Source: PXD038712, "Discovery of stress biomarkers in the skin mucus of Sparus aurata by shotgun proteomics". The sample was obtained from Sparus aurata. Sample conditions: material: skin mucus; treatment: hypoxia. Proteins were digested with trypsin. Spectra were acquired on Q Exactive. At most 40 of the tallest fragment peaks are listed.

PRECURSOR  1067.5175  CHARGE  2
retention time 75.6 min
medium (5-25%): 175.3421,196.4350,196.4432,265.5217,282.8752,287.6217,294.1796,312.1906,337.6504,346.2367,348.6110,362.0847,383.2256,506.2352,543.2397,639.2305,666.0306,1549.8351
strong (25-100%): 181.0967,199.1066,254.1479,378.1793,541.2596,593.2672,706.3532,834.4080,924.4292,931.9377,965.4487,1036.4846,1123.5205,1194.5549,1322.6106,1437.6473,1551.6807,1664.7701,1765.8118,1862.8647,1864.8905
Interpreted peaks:
ion	m/z
y3 +C(cam)AK	378.1793
y4 +Q	506.2352
y5 +S	593.2672
y6 +L	706.3532
y7 +Q	834.4080
y8 +M	965.4487
y9 +A	1036.4846
y10 +S	1123.5205
y11 +A	1194.5549
y12 +Q	1322.6106
y13 +D	1437.6473
y14 +N	1551.6807
y15 +I	1664.7701
y16 +T	1765.8118
y17 +P	1862.8647
y17 2+	931.9377
b3-H2O	254.1479
internal PT-H2O	181.0967
internal PT	199.1066
internal PTI-H2O	294.1796
internal PTI	312.1906
internal PTIND	541.2596
Top candidate: ATVPTINDQASAMQLSQC(cam)AK
Conf.: 99%
Mods: carbamidomethylation on C18
Calculated monoisotopic mass: 2133.0194 Da
Mass error: +0.5 ppm
Share of listed intensity explained: 77%
Cleavages seen: 15 of 19
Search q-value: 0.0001
Source protein: Talin 1 (TLN1, A0A671YKR0)
Residues: 1012-1031
Taxon: Sparus aurata
Precursor neutral mass: 2133.020 Da